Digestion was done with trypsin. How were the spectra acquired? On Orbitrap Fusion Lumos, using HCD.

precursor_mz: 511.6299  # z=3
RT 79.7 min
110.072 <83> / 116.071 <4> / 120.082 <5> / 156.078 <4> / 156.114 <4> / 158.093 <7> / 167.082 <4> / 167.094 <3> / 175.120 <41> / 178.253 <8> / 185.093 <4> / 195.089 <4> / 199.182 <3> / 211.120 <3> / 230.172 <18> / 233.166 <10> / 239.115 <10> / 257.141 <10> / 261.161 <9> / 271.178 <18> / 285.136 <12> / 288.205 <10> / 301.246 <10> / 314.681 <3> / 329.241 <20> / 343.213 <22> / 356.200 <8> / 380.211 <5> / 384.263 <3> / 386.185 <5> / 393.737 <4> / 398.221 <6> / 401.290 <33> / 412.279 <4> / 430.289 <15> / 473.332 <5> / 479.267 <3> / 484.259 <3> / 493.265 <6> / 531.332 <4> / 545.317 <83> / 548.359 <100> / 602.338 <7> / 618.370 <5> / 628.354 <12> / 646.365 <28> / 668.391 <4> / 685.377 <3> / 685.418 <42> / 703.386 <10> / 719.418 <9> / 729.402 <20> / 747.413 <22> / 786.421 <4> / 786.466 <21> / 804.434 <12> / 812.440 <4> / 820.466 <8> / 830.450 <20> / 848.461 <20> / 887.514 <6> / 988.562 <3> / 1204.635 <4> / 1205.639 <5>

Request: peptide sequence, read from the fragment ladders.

Precursor at m/z 511.6299 and 3+, hence neutral mass 1531.868 Da.

y series, read from the C-terminus, beginning at water plus a proton (19.018):
y1 175.120: +156.102 = R
y2 288.205: +113.085 = L/I
y3 401.290: +113.085 = L/I
y4 548.359: +147.069 = F
y5 685.418: +137.059 = H
y6 786.466: +101.048 = T
y7 887.514: +101.048 = T
y8 988.562: +101.048 = T
y10 1204.635: +216.073 = a mass that would fit D + T, or E + S
Delta mass, final y ion to intact peptide (MH+): 328.24 = V with the terminal +229.16

b-ion ladder, read starting at the N-terminus, from a single proton (1.007):
b1 329.241: +328.234 = V with the terminal +229.16
b2 430.289: +101.048 = T
b3 545.317: +115.028 = D
b4 646.365: +101.048 = T
b5 747.413: +101.048 = T
b6 848.461: +101.048 = T

The match is [TMT6plex]-VTDTTTHFILR (calculated mass 1531.856 Da). The steps do not tell L from I, so the letters chosen there are not shown by the ladders.

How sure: very strong
Fragment assignments: immonium H at 110.07; immonium F at 120.08; y1-NH3 at 158.09; y1 at 175.12; internal TH-CO at 211.12; whole tag at 230.17; internal FI-CO at 233.17; internal TH at 239.12; internal HF-CO at 257.14; internal FI at 261.16; y2-NH3 at 271.18; internal HF at 285.14; y2 at 288.21; a1 at 301.25; b1 at 329.24; y5^2 at 343.21; y3-NH3 at 384.26; internal THF at 386.19; y6^2 at 393.74; internal HFI at 398.22; y3 at 401.29; b2-H2O at 412.28; b2 at 430.29; b7-H2O^2 at 484.26; b7^2 at 493.27; y4-NH3 at 531.33; b3 at 545.32; y4 at 548.36; a4 at 618.37; b4-H2O at 628.35; b4 at 646.37; y5-NH3 at 668.39; y5 at 685.42; a5 at 719.42; b5-H2O at 729.40; b5 at 747.41; y6 at 786.47; a6 at 820.47; b6-H2O at 830.45; b6 at 848.46; y7 at 887.51; y8 at 988.56; y10 at 1204.64; y10 iso1 at 1205.64